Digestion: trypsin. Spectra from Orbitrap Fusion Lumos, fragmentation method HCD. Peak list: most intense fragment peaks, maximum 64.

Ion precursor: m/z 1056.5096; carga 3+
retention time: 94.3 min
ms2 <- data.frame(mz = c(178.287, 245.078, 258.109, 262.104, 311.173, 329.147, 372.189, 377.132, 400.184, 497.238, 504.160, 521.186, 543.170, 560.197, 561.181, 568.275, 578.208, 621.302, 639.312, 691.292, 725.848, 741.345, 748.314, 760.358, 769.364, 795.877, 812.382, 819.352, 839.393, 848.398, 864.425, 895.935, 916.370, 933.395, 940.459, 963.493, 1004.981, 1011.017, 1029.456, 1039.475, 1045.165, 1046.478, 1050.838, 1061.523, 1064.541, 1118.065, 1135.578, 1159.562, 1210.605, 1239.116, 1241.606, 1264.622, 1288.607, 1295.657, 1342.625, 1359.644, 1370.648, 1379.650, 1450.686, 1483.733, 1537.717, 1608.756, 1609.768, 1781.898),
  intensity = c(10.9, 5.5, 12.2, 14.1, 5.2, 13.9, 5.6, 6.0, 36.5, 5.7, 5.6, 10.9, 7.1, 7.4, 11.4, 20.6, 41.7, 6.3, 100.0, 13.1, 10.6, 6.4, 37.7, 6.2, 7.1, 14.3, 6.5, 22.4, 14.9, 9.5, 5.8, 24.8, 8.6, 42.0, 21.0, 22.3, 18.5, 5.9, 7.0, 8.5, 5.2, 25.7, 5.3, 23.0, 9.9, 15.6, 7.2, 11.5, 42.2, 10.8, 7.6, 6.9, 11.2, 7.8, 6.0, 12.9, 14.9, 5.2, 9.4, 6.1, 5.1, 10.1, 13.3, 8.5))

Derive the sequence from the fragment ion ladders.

Precursor m/z 1056.5096 at 3+ works out to 3166.507 Da neutral mass.

y-ion ladder, read starting at the C-terminus, from H2O plus a proton (19.018):
y2 262.104: +243.086 = a gap consistent with D + Q, or E + N, or G + W
y3 377.132: +115.028 = D
y5 521.186: +144.054 = a gap consistent with G + S
y6 578.208: +57.022 = G
y7 691.292: +113.084 = L/I
y8 748.314: +57.022 = G
y9 819.352: +71.038 = A
y10 933.395: +114.043 = N
y11 1046.478: +113.083 = L/I
y12 1159.562: +113.084 = L/I
y13 1288.607: +129.045 = E
y14 1359.644: +71.037 = A
From the final y ion to the full peptide (MH+): 1807.87 = an open gap

Beginning at a proton (1.007), read the b ions from the N-terminus:
b 329.147: +328.140 = an open gap
b 400.184: +71.037 = A
b 497.238: +97.054 = P
b 568.275: +71.037 = A
b 639.312: +71.037 = A
b 864.425: +225.113 = a gap consistent with P + Q
b 963.493: +99.068 = V
b 1064.541: +101.048 = T
b 1135.578: +71.037 = A
b 1264.622: +129.044 = E
b 1379.650: +115.028 = D
b 1450.686: +71.036 = A
b 1537.717: +87.031 = S
b 1608.756: +71.039 = A

Joining the ladders at b 1608.756 and y 1359.644: 200.12 = a gap consistent with L/I + S, or T + V

Reading, N- to C-terminus: {328.140}APAA{225.113}VTAEDASA{200.12}AELLNAGLG{144.054}D{243.086} (unresolved stretches are given as masses). Each L may be isoleucine.

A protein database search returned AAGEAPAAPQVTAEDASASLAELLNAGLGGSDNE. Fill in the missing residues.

328.140 = AAGE (calculated 328.138)
225.113 = PQ (calculated 225.111)
200.12 = SL (calculated 200.116)
144.054 = GS (calculated 144.053)
243.086 = NE (calculated 243.086)
Calculated mass 3166.490 Da; observed 3166.507 Da.

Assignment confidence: confident
Peak assignments: 245.08 -> y2-NH3 | 258.11 -> internal AGE | 262.10 -> y2 | 311.17 -> internal APAA | 329.15 -> b4 | 372.19 -> a5 | 377.13 -> y3 | 400.18 -> b5 | 497.24 -> b6 | 504.16 -> y5-NH3 | 521.19 -> y5 | 560.20 -> y6-H2O | 561.18 -> y6-NH3 | 568.28 -> b7 | 578.21 -> y6 | 621.30 -> b8-H2O | 639.31 -> b8 | 691.29 -> y7 | 748.31 -> y8 | 819.35 -> y9 | 864.43 -> b10 | 916.37 -> y10-NH3 | 933.40 -> y10 | 963.49 -> b11 | 1029.46 -> y11-NH3 | 1046.48 -> y11 | 1050.84 -> prec-NH3+++ | 1064.54 -> b12 | 1135.58 -> b13 | 1159.56 -> y12 | 1264.62 -> b14 | 1288.61 -> y13 | 1342.63 -> y14-NH3 | 1359.64 -> y14 | 1379.65 -> b15 | 1450.69 -> b16 | 1537.72 -> b17 | 1608.76 -> b18 | 1609.77 -> b18 isotope